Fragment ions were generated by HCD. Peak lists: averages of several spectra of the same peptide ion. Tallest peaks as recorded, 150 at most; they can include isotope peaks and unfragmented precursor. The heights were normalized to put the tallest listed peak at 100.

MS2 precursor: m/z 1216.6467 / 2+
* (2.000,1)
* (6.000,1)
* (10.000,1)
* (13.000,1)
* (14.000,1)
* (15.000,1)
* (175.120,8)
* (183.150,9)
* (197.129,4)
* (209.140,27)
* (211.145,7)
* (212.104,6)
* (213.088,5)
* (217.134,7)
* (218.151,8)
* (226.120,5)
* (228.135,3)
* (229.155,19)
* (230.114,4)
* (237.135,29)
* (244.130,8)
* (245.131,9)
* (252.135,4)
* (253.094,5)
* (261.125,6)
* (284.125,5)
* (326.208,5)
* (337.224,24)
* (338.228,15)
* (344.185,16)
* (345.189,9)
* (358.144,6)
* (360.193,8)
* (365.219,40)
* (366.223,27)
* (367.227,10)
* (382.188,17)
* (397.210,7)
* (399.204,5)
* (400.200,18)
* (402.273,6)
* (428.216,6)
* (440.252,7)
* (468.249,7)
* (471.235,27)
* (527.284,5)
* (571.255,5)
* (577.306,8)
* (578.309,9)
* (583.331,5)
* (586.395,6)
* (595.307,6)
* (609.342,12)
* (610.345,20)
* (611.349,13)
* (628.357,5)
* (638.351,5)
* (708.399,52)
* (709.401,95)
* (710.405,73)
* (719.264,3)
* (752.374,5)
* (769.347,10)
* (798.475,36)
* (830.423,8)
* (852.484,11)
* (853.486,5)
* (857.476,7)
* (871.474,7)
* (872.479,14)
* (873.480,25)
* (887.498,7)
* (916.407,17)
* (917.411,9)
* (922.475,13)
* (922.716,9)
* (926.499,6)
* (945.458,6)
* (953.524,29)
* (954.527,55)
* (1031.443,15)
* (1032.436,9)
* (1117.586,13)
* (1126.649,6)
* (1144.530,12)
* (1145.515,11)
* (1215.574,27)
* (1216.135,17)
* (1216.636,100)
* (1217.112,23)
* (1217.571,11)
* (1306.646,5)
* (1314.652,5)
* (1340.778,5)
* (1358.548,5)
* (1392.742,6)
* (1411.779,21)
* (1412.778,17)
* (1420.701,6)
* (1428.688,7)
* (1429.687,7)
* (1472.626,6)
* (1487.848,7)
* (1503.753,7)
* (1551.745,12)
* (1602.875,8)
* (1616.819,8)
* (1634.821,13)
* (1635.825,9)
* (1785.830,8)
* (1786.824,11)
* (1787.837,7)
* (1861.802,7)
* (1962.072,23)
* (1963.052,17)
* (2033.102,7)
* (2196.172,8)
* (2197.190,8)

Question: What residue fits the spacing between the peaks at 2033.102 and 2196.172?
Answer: Measured gap 163.070 versus residue mass 163.063: a match to tyrosine (Y).

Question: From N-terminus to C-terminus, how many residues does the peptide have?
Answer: It contains 22 residues.

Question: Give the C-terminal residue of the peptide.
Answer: Lysine, symbol K.

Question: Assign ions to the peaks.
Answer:
ion	m/z
precursor^2+	1216.636
y(8)	798.475
b(2)	237.135
b(4)	471.235
a(2)	209.140
y(18)	1962.072
b(3)	400.200
y(18) M+1	1963.052
b(3)-H2O	382.188
b(14)	1634.821
b(14) M+1	1635.825
y(15)	1602.875
y(20)	2196.172
b(14)-H2O	1616.819
y(20) M+1	2197.190
b(7)	830.423
internal PYV	360.193
y(2)	218.151
y(19)	2033.102
internal PDLAA	468.249
y(14)	1487.848
b(13)-H2O	1503.753
internal PDLA	397.210
y(6)	586.395
b(8)	945.458
b(12)	1420.701
y(11)	1126.649
y(4)	402.273
b(13)-H2O^2+	752.374
y(13)	1340.778
b(11)	1306.646

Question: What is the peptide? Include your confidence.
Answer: HVYAPYVDFTLNTIPDLAALAK
Probability: 0.99
Other contenders: nothing close

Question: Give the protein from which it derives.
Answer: Probable bifunctional chitinase/lysozyme (chiA, P13656), residues 587 to 608.